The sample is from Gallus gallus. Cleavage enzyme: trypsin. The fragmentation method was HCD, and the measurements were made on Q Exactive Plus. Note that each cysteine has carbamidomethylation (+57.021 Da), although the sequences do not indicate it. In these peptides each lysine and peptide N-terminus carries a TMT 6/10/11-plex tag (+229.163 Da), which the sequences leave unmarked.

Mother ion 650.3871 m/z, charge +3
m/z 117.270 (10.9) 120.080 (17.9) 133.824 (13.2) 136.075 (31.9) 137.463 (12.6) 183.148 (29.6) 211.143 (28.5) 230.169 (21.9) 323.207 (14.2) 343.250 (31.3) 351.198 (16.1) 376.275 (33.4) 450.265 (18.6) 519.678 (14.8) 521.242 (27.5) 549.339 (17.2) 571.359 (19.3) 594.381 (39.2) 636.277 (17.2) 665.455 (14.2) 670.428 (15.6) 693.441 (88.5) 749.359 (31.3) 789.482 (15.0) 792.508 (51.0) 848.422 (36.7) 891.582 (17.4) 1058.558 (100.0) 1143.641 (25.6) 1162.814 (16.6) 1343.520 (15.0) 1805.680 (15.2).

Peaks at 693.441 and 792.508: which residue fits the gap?
Observed 99.067, residue mass 99.068, matched to valine (V).

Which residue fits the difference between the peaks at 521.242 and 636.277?
Subtraction gives 115.035, which matches the residue mass of aspartate (D) (115.027).

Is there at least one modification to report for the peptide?
No modification to report.

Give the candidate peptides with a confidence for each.
1) LPPGVVVPLVIDCVSR, 99%

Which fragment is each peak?
183.148 (PL-CO internal); 211.143 (PL internal); 230.169 (tag ion); 343.250 (b1); 351.198 (PPGV internal); 450.265 (PPGVV internal); 521.242 (y4); 549.339 (PPGVVV internal); 594.381 (b4); 636.277 (y5); 693.441 (b5); 749.359 (y6); 792.508 (b6); 848.422 (y7); 891.582 (b7); 1058.558 (y9)

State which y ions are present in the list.
y4, y5, y6, y7 and y9.

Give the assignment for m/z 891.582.
The peak at m/z 891.582 is the ion b7, which here means the first 7 residues (LPPGVVV), charge 1+.

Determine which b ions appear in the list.
b1, b4, b5, b6 and b7.